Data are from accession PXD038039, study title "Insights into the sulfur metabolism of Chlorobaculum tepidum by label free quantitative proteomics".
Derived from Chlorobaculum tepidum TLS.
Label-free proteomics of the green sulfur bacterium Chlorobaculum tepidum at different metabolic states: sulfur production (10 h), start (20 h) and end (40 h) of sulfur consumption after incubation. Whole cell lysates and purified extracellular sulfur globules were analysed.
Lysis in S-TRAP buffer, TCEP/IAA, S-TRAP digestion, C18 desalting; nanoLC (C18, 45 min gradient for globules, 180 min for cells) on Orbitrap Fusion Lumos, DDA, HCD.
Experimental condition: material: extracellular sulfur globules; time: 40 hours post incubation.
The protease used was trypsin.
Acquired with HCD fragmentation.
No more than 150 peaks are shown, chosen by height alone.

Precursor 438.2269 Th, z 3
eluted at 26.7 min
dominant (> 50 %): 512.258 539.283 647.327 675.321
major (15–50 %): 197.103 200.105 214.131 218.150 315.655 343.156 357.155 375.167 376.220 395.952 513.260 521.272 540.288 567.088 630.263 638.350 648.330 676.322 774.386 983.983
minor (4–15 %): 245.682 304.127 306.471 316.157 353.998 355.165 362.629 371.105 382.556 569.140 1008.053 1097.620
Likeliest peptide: GRPSNYVYGTAK
P(correct): 99%
Elemental formula: C58H89N17O18
Precursor mass error: +1.3 ppm
Explained intensity: 65%
Bonds covered: 6 of 11
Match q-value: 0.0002
Neutral mass: 1311.659 Da
Order taken from the database: G1-R2, P3-N5, G9-T10, A11-K12
What each peak is:
197.103	b2-NH3
214.131	b2
218.150	y2
376.220	y4
512.258	b5
513.260	b5 isotope
521.272	y5-H2O
539.283	y5
540.288	y5 isotope
638.350	y6
647.327	a6
648.330	a6 isotope
675.321	b6
676.322	b6 isotope
774.386	b7